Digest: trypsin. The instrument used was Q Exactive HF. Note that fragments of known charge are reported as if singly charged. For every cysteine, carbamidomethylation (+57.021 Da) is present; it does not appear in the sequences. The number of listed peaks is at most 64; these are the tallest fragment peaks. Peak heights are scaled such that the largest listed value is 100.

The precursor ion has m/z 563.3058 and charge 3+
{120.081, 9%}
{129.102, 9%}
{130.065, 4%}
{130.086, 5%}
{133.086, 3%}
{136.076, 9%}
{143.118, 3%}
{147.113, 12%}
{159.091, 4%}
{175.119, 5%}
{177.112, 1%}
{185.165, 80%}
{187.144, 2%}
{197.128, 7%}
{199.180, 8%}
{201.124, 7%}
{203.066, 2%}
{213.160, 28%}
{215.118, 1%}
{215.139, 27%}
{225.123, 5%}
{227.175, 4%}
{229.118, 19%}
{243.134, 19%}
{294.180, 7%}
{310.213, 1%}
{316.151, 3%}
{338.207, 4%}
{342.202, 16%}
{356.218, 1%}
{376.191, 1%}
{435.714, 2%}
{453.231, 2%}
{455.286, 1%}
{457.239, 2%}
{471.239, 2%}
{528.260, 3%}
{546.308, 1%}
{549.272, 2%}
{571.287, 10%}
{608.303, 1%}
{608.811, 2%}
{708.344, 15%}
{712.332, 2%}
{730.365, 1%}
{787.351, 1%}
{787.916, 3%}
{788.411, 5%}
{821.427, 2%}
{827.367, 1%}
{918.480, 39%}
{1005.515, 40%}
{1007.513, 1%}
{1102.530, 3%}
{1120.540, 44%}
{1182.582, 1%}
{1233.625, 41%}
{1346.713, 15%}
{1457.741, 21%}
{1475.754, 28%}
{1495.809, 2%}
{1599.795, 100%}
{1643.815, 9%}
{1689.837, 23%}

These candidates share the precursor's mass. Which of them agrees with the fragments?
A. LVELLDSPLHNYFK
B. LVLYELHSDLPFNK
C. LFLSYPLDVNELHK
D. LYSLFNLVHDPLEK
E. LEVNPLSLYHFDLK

Answer: A (LVELLDSPLHNYFK). Matched b and y ion counts: 16 for A, 4 for B, 2 for C, 2 for D and 5 for E.

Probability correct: 0.99
Fragment ions:
120.081 Imm-F
129.102 y1-H2O
130.086 y1-NH3
136.076 Imm-Y
147.113 y1
185.165 a2
199.180 internal LL-CO
201.124 internal VE-CO
203.066 internal DS
213.160 b2
215.139 internal EL-CO
225.123 internal EL-H2O
227.175 internal LL
229.118 internal VE
243.134 internal EL
294.180 y2
316.151 internal LDS
338.207 internal ELL-H2O
342.202 b3
356.218 internal ELL
455.286 b4
457.239 y3
528.260 internal LHNY
571.287 y4
708.344 y5
787.916 y13^2
788.411 y13^2 13C
821.427 y6
918.480 y7
1005.515 y8
1102.530 y9-H2O
1120.540 y9
1233.625 y10
1346.713 y11
1457.741 y12-H2O
1475.754 y12